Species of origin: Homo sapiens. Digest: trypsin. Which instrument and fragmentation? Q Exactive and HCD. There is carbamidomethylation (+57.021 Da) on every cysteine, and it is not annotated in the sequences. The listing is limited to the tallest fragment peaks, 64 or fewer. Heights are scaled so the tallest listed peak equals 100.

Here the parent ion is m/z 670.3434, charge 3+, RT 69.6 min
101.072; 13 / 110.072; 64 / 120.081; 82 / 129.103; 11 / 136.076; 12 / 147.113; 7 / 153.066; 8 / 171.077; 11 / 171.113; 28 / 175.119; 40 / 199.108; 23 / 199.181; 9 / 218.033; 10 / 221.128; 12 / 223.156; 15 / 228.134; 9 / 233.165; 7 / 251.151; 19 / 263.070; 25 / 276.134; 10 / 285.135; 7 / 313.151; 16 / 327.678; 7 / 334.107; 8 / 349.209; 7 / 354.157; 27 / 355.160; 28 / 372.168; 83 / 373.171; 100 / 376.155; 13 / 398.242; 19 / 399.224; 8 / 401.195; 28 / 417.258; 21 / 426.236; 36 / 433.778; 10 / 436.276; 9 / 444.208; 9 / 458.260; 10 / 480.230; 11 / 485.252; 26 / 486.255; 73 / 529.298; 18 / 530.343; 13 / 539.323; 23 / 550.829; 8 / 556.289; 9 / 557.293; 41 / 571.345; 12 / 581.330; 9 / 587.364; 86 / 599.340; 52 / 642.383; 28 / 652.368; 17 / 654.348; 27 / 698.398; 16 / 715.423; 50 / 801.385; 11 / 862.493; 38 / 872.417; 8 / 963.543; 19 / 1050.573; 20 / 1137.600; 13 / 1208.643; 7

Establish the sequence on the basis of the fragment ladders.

The 3+ precursor ion, m/z 670.3434, has neutral mass 2008.008 Da.

y series, C-terminal end first, starting from the mass of water plus a proton (19.018):
y1 175.119: +156.101 = R
y ion 417.258: +242.139 = a gap that fits E + L/I, or K + N (order open)
y ion 530.343: +113.085 = L/I
y ion 587.364: +57.021 = G
y ion 715.423: +128.059 = Q
y ion 862.493: +147.070 = F
y ion 963.543: +101.050 = T
y ion 1050.573: +87.030 = S
y ion 1137.600: +87.027 = S
y ion 1208.643: +71.043 = A
Intact peptide (MH+) less the final y ion: 800.37 = a gap that this step does not resolve

The b-ion series, read from the N-terminus, with a start of 1.007 (one proton):
b2 199.108: +198.101 = a gap that fits P + T (order open)
b ion 313.151: +114.043 = possibly N, or G + G
b ion 426.236: +113.085 = L/I
b ion 539.323: +113.087 = L/I
b ion 654.348: +115.025 = D
b ion 801.385: +147.037 = M(+15.99)
b ion 872.417: +71.032 = A

These steps get as far as [198.101 Da][114.043 Da]LLDM(+15.99)ASSTFQGL[242.139 Da]R, leaving the gaps open. Any L could be I.

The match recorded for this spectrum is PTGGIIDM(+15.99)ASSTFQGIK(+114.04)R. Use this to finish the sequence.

PT weighs 198.100, for the gap of 198.101.
GG weighs 114.043, for the gap of 114.043.
K(+114.04) weighs 242.138, for the gap of 242.139.
Whole peptide: calculated 2008.005 Da, measured 2008.008.

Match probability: 99%
Interpreted peaks:
* 101.072 = imm Q
* 120.081 = imm F
* 171.113 = a2+
* 175.119 = y1+
* 199.108 = b2+
* 228.134 = a3+
* 313.151 = b4+
* 334.107 = int. DM(+15.99)A
* 376.155 = int. IDM(+15.99)
* 398.242 = a5+
* 399.224 = int. GIID
* 417.258 = y2+
* 426.236 = b5+
* 530.343 = y3+
* 539.323 = b6+
* 587.364 = y4+
* 654.348 = b7+
* 698.398 = y5-NH3+
* 715.423 = y5+
* 801.385 = b8+
* 862.493 = y6+
* 872.417 = b9+
* 963.543 = y7+
* 1050.573 = y8+
* 1137.600 = y9+
* 1208.643 = y10+